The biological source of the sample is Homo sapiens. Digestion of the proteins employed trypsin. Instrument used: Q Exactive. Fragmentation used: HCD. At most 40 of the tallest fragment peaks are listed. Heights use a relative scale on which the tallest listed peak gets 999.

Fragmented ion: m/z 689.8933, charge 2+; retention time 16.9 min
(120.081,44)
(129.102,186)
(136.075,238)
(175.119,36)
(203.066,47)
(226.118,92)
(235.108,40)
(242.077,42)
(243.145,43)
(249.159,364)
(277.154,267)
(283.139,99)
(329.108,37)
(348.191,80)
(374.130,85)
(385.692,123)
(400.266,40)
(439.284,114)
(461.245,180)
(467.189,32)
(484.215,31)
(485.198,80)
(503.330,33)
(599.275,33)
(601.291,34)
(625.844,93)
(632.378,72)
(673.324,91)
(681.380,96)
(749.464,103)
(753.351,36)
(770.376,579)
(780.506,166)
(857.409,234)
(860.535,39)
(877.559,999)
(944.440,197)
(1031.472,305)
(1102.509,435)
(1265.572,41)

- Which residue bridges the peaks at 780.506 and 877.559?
  The match is proline (P): gap 97.053, residue mass 97.053.

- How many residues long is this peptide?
  Peptide length = 13 residues.

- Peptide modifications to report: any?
  No.

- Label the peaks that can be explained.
  877.559 (y8), 129.102 (y1-H2O), 780.506 (y7), 439.284 (y8(2+)), 681.380 (precursor-NH3(2+)), 374.130 (b4), 485.198 (b5-NH3), 632.378 (y12(2+)), 203.066 (b2), 242.077 (b3-H2O), 400.266 (y3), 860.535 (y8-NH3), 753.351 (b8), 599.275 (b6), 503.330 (y9(2+)), 484.215 (b5-H2O)

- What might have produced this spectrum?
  {"DSGNKPPGLLPRK": 0.99}
Probably co-isolated: IYASSSPPDTGQR/2 at m/z 689.83, with 175.119 (y1), 277.154 (b2), 348.191 (b3), 461.245 (y4), 673.324 (y6), 770.376 (y7), 857.409 (y8), 944.440 (y9), 1031.472 (y10), 1102.509 (y11), 1265.572 (y12)